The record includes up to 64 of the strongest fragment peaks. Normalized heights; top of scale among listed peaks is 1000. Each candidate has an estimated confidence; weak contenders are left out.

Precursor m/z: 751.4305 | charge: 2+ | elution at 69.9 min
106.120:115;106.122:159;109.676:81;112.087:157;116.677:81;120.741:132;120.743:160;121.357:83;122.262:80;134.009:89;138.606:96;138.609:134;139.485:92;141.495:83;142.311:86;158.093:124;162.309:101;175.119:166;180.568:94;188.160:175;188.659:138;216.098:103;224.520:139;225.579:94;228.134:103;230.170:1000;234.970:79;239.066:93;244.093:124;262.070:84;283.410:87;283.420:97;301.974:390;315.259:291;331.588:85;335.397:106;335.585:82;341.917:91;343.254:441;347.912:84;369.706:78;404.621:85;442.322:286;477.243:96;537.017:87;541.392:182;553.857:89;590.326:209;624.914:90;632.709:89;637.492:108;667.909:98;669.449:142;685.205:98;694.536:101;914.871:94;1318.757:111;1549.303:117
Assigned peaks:
- 175.12: y(1)
- 477.24: y(4)
- 590.33: y(5)
- 343.25: b(1)
- 442.32: b(2)
- 541.39: b(3)
- 669.45: b(4)
- 158.09: y(1)-17
- 315.26: a(1)
- 112.09: immonium R-17
- 230.17: tag ion
Rank 1: [+229.1629]-LVVQNELSNTR, almost certain
Modified residues: a TMT 6/10/11-plex tag on the N-terminus; Chemical formula: C61[13C]4H113N18[15N]O21; Calculated mass: 1500.8463 Da; Error: +0.1 ppm; Cleavages seen: 7 of 10; Source protein: Integrator complex subunit 1 (IntS1, Q9W1C5); Neutral mass: 1500.846 Da

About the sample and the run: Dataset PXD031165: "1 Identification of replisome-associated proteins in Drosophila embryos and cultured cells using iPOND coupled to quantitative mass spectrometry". The analysed material came from Drosophila melanogaster. Sample details: material: whole embryos; time: 3-5 h after egg laying (post-MZT); extract: iPOND streptavidin pull-down of EdU-labelled nascent chromatin; multiplexed conditions: EdU pulse and thymidine chase replicates. The sample was digested using trypsin. Note that fragmentation was by HCD.